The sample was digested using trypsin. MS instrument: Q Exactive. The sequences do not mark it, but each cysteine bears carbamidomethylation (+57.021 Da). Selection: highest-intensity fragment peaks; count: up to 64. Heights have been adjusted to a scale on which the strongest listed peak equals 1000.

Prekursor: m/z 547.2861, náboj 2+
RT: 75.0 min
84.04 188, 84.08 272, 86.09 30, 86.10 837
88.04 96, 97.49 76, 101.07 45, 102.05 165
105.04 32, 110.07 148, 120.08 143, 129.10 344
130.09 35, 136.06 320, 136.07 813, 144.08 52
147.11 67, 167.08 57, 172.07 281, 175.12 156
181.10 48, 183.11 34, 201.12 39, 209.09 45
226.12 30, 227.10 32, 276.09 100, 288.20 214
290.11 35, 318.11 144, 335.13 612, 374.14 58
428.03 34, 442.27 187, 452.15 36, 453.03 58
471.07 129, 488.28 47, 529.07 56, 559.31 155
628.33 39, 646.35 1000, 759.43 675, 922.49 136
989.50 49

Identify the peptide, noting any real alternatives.
NGYISAAELR
Certainty: very high

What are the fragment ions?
{"646.35": "y6", "86.10": "imm. L/I", "136.07": "imm. Y", "759.43": "y7", "335.13": "b3", "172.07": "b2", "288.20": "y2", "84.04": "imm. E-H2O", "102.05": "imm. E", "175.12": "y1", "559.31": "y5", "318.11": "b3-NH3", "922.49": "y8", "144.08": "a2", "488.28": "y4", "201.12": "internal IS", "183.11": "internal IS-H2O"}

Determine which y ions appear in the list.
y1, y2, y4, y5, y6, y7 and y8.